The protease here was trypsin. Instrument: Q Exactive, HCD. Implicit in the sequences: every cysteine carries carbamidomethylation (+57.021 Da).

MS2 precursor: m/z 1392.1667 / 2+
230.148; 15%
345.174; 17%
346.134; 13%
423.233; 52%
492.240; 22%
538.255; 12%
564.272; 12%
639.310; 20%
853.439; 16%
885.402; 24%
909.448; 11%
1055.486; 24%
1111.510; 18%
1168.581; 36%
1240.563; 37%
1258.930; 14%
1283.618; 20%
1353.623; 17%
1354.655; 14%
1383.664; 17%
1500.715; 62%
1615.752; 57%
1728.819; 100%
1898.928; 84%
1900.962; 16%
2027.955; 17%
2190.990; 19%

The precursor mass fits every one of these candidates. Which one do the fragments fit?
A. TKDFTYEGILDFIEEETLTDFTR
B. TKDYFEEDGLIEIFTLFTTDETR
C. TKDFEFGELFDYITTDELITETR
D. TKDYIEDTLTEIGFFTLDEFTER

(A)
How many b and y ions match? 18 for A, 2 for B, 3 for C and 3 for D.

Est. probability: 99%
Peak assignments:
| m/z | ion |
|---|---|
| 423.233 | y3 |
| 538.255 | y4 |
| 639.310 | y5 |
| 853.439 | y7 |
| 1111.510 | y9 |
| 1240.563 | y10 |
| 1353.623 | y11 |
| 1500.715 | y12 |
| 1615.752 | y13 |
| 1728.819 | y14 |
| 1898.928 | y16 |
| 2027.955 | y17 |
| 2190.990 | y18 |
| 230.148 | b2 |
| 345.174 | b3 |
| 492.240 | b4 |
| 885.402 | b7 |
| 1055.486 | b9 |
| 1168.581 | b10 |
| 1283.618 | b11 |
| 1383.664 | precursor-NH3++ |